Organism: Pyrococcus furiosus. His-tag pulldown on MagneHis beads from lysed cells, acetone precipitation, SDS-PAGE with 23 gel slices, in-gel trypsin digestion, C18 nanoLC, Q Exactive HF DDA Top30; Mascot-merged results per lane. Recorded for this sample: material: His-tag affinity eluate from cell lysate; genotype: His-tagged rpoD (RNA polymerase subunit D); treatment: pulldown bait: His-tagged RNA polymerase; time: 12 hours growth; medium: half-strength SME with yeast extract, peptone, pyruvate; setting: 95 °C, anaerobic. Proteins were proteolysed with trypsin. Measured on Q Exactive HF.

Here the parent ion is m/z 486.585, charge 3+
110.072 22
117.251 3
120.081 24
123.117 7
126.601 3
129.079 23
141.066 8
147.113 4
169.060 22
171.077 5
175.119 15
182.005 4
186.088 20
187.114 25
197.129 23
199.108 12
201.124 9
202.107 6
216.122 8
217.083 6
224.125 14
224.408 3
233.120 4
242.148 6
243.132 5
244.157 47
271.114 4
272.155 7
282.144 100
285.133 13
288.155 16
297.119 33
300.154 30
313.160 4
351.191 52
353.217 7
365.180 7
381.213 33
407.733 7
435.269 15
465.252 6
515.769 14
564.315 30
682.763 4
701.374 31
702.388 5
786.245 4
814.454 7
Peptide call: EGQITDIHEIFR (confident, 99%)
Modifications: none
Calculated monoisotopic mass: 1456.7310 Da
Bond coverage: 7 of 11
Protein: Small ribosomal subunit protein uS5 (rps5, Q8U017)
Location: 28-39
Taxon: Pyrococcus furiosus
Peak assignments: 175.119 -> y(1), 435.269 -> y(3), 564.315 -> y(4), 701.374 -> y(5), 351.191 -> y(5)^2, 814.454 -> y(6), 407.733 -> y(6)^2, 465.252 -> y(7)^2, 515.769 -> y(8)^2, 169.060 -> b(2)-H2O, 297.119 -> b(3)-H2O, 110.072 -> H immonium, 120.081 -> F immonium